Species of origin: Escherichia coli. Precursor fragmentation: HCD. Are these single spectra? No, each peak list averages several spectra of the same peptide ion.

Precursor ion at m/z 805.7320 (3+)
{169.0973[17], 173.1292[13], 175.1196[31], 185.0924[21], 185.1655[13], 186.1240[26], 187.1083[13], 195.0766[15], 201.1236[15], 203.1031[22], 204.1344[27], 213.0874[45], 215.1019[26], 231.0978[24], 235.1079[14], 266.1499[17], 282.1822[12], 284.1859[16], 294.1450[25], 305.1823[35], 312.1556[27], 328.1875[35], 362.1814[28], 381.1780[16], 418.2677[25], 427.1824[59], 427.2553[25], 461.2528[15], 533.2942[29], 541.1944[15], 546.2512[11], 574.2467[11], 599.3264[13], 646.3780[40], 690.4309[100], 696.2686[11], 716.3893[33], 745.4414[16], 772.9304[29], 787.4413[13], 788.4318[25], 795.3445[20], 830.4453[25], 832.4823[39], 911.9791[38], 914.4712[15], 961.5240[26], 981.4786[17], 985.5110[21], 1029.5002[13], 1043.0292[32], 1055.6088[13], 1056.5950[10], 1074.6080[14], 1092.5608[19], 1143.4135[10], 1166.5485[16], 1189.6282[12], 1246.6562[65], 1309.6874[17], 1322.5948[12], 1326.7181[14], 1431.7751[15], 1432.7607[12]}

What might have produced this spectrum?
{"ETVDFYDLK[Carboxymethyl]GDLESVLDLTGK": 0.99}

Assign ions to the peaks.
186.1240 → y2-18
187.1083 → y2-17
201.1236 → y4-17^2
203.1031 → a2
204.1344 → y2
213.0874 → b2-18
231.0978 → b2
305.1823 → y3
312.1556 → b3-18
328.1875 → int(VLD)
418.2677 → y4
427.1824 → b4-18
533.2942 → y5
541.1944 → int(DFYD)
574.2467 → b5-18
646.3780 → y6
745.4414 → y7
832.4823 → y8
961.5240 → y9
1056.5950 → y10-18
1074.6080 → y10
1189.6282 → y11
1246.6562 → y12
1432.7607 → y13

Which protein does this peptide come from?
Phenylalanine--tRNA ligase beta subunit (pheT, P07395), residues 610 to 630.

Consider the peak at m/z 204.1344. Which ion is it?
m/z: 204.1344 | Ion: y2 | Description: the last 2 residues (GK), charge 1+

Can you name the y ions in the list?
y2, y3, y4, y5, y6, y7, y8, y9, y10, y11, y12 and y13.

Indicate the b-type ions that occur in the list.
b2.